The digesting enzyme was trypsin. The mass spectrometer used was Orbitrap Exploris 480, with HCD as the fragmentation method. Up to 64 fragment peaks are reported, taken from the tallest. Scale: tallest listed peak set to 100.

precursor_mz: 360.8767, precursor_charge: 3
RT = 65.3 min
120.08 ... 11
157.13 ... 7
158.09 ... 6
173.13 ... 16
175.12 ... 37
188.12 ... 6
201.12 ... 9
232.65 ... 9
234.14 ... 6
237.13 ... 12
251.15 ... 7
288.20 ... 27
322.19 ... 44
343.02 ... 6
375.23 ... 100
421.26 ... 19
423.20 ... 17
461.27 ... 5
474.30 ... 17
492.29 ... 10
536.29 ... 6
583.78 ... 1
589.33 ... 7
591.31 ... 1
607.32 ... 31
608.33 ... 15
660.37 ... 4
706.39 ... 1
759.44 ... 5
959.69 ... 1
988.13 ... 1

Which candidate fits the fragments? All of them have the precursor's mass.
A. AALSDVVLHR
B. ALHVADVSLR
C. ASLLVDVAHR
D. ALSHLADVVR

B.

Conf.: confident
Explained peaks:
  157.13 a2
  158.09 y1-NH3
  173.13 internal SL-CO
  175.12 y1
  188.12 y3(2+)
  201.12 internal SL
  237.13 internal HV
  251.15 internal LH
  288.20 y2
  322.19 b3
  375.23 y3
  421.26 b4
  423.20 internal HVAD
  474.30 y4
  492.29 b5
  589.33 y5
  607.32 b6
  660.37 y6
  706.39 b7
  759.44 y7